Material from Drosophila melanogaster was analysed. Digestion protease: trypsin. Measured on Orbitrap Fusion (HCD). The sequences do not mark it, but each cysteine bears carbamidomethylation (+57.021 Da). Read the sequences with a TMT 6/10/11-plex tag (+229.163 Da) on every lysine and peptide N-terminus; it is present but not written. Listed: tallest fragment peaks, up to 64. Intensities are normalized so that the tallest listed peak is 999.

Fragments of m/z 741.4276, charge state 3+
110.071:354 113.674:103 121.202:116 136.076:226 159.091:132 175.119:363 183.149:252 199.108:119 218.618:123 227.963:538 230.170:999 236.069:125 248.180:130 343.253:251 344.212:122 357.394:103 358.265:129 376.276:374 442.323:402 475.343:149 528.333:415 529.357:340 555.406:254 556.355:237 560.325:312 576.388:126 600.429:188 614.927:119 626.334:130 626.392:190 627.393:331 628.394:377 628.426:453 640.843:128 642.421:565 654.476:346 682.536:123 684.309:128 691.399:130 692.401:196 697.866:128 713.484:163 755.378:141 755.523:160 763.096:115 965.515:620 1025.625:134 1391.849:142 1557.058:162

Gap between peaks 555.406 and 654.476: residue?
Between the peaks lies a gap of 99.070, matching valine (V), for which the residue mass is 99.068.

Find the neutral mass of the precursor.
Multiplying (m/z − 1.00728) by 3 gives a neutral mass of 2221.261 Da.

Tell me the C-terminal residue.
The residue is arginine (R).

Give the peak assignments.
175.119 = y1 +R | 626.334 = y5 | 755.378 = y6 +E | 965.515 = y8 +PL | 343.253 = b1 +I | 442.323 = b2 +V | 555.406 = b3 +L | 654.476 = b4 +V | 755.523 = b5 +T | 110.071 = H immonium | 230.170 = cleaved tag

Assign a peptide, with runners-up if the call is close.
IVLVTSGGTTVPLEHNTVR - 99%